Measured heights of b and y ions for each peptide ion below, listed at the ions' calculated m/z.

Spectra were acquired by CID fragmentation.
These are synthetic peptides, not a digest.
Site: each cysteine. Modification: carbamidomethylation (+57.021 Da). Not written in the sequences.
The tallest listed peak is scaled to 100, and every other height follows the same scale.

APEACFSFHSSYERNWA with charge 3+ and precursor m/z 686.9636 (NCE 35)
276.134 / 1 (y2+)
298.140 / 11 (b3+)
338.164 / 1 (y5++)
369.177 / 4 (b4+)
390.177 / 2 (y3+)
463.212 / 1 (y7++)
506.728 / 3 (y8++)
524.221 / 8 (b9++)
529.208 / 6 (b5+)
546.278 / 8 (y4+)
567.737 / 13 (b10++)
575.257 / 12 (y9++)
611.253 / 9 (b11++)
675.321 / 23 (y5+)
676.276 / 7 (b6+)
692.307 / 5 (y11++)
692.785 / 5 (b12++)
757.306 / 9 (b13++)
763.308 / 2 (b7+)
765.842 / 15 (y12++)
835.357 / 4 (b14++)
838.384 / 19 (y6+)
845.857 / 49 (y13++)
881.376 / 86 (y14++)
892.378 / 14 (b15++)
910.376 / 7 (b8+)
925.416 / 14 (y7+)
945.897 / 100 (y15++)
985.418 / 8 (b16++)
994.423 / 13 (y16++)
1012.448 / 25 (y8+)
1047.435 / 2 (b9+)
1134.467 / 1 (b10+)
1149.507 / 3 (y9+)
1221.499 / 1 (b11+)
1296.576 / 1 (y10+)
1383.608 / 1 (y11+)
1384.563 / 1 (b12+)
1513.605 / 1 (b13+)
1530.676 / 1 (y12+)
1690.707 / 1 (y13+)

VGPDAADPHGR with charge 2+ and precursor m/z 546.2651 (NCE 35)
157.097 / 1 (b2+)
175.119 / 1 (y1+)
232.140 / 4 (y2+)
254.150 / 1 (b3+)
291.143 / 1 (y5++)
326.662 / 1 (y6++)
362.180 / 3 (y7++)
369.177 / 8 (b4+)
369.199 / 8 (y3+)
419.694 / 2 (y8++)
440.214 / 6 (b5+)
466.252 / 75 (y4+)
468.220 / 100 (y9++)
496.731 / 46 (y10++)
511.251 / 6 (b6+)
581.279 / 18 (y5+)
626.278 / 29 (b7+)
652.316 / 26 (y6+)
723.331 / 16 (b8+)
723.353 / 16 (y7+)
838.380 / 4 (y8+)
860.390 / 4 (b9+)
917.411 / 1 (b10+)
935.433 / 2 (y9+)
992.454 / 1 (y10+)

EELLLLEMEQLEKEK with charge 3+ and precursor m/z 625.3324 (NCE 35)
259.092 / 1 (b2+)
267.150 / 1 (y4++)
276.155 / 1 (y2+)
372.177 / 1 (b3+)
387.721 / 1 (y6++)
404.250 / 1 (y3+)
452.243 / 1 (y7++)
485.261 / 1 (b4+)
517.763 / 2 (y8++)
533.293 / 1 (y4+)
582.284 / 9 (y9++)
598.345 / 1 (b5+)
638.826 / 57 (y10++)
695.368 / 100 (y11++)
711.429 / 1 (b6+)
751.910 / 27 (y12++)
774.436 / 1 (y6+)
799.921 / 1 (b13++)
808.452 / 13 (y13++)
864.442 / 1 (b14++)
872.974 / 1 (y14++)
903.478 / 1 (y7+)
971.512 / 1 (b8+)
1034.519 / 1 (y8+)
1100.554 / 1 (b9+)
1228.613 / 1 (b10+)
1341.697 / 1 (b11+)

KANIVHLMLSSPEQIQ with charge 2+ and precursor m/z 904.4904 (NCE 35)
260.160 / 1 (y2+)
314.182 / 1 (b3+)
388.219 / 1 (y3+)
427.266 / 2 (b4+)
454.263 / 1 (b8++)
510.805 / 1 (b9++)
517.262 / 1 (y4+)
526.335 / 5 (b5+)
554.321 / 1 (b10++)
614.314 / 20 (y5+)
646.363 / 1 (b12++)
663.394 / 7 (b6+)
691.361 / 2 (y12++)
701.346 / 13 (y6+)
710.884 / 4 (b13++)
774.914 / 37 (b14++)
776.478 / 16 (b7+)
788.378 / 7 (y7+)
831.456 / 100 (b15++)
840.443 / 6 (y15++)
907.518 / 2 (b8+)
1020.602 / 25 (b9+)
1032.503 / 8 (y9+)
1107.634 / 16 (b10+)
1145.587 / 3 (y10+)
1194.666 / 19 (b11+)
1282.646 / 11 (y11+)
1291.719 / 2 (b12+)
1381.714 / 3 (y12+)
1420.762 / 5 (b13+)
1494.798 / 1 (y13+)
1548.820 / 4 (b14+)
1608.841 / 1 (y14+)
1661.904 / 2 (b15+)
1679.879 / 1 (y15+)